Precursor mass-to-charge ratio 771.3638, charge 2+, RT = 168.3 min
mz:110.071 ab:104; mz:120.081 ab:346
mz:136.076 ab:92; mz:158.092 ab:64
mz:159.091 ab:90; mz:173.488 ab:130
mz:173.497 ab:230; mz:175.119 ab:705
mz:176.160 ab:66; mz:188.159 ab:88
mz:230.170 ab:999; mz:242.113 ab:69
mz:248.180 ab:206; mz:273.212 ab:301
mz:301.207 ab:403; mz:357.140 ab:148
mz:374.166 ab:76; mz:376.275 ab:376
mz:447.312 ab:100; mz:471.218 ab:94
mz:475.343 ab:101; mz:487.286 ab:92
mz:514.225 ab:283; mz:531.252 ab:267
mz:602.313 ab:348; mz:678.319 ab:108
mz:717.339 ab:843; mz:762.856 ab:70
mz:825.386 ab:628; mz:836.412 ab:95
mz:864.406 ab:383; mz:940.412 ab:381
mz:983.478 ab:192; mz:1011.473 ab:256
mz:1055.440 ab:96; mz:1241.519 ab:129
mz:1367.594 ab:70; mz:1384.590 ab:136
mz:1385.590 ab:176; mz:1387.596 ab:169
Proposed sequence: [TMT6plex]-AWDDFFPGSDR
Posterior probability: 0.99
Modifications: a TMT 6/10/11-plex tag on the N-terminus | Elemental formula: C68[13C]4H97N16[15N]O21 | Theoretical neutral mass: 1540.7149 Da | Error: -1.2 ppm | Intensity explained: 77% | Neutral mass: 1540.713 Da
Peaks accounted for:
ion	m/z
y1	175.119
y5	531.252
y6	678.319
y7	825.386
y8	940.412
y9	1055.440
y10	1241.519
b1	301.207
b2	487.286
b3	602.313
b4	717.339
b5	864.406
b6	1011.473
y1-NH3	158.092
y5-NH3	514.225
a1	273.212
a5	836.412
a6	983.478
precursor-NH3²⁺	762.856
int. PGS	242.113
int. PGSD	357.140
imm(F)	120.081
imm(W)	159.091
cleaved tag	230.170

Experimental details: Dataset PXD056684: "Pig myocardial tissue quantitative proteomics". Material from Sus scrofa domesticus was analysed. Sample details: strain: Large White; material: myocardial tissue. Protease: trypsin. The instrument was Orbitrap Fusion, and the fragmentation method was HCD.